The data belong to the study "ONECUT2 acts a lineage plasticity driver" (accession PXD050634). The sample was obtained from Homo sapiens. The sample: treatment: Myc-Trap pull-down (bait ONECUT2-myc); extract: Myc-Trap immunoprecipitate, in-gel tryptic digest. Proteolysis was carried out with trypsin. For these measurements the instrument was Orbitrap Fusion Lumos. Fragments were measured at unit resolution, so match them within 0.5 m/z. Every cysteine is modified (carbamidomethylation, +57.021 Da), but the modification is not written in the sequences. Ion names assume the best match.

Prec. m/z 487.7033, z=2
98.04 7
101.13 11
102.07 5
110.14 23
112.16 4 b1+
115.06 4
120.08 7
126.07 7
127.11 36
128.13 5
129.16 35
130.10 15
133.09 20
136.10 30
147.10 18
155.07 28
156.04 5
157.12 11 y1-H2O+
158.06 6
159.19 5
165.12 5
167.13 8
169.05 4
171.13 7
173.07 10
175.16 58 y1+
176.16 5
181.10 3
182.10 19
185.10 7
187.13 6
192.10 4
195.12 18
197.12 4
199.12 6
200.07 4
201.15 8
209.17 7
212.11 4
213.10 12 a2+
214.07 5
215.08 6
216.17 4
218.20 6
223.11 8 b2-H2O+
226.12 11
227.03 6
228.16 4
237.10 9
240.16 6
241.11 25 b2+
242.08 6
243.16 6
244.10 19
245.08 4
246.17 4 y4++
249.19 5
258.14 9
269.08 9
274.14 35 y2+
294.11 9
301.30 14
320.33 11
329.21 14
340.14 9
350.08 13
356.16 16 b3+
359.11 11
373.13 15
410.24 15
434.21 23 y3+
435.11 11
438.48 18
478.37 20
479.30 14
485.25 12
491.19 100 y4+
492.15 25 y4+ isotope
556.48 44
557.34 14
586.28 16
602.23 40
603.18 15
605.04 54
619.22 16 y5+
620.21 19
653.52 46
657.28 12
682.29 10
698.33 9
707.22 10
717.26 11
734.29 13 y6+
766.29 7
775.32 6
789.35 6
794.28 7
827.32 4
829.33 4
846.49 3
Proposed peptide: [Gln->pyro-Glu]-QEDQGCVR (confident, 99%)
Elemental formula: C37H59N13O16S; Monoisotopic mass: 973.3923 Da; Precursor mass error: -0.3 ppm; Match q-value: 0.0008; Protein match: Kinesin-like protein KIF20A (KIF20A, O95235); Measured neutral mass: 973.392 Da; Order taken from the database: none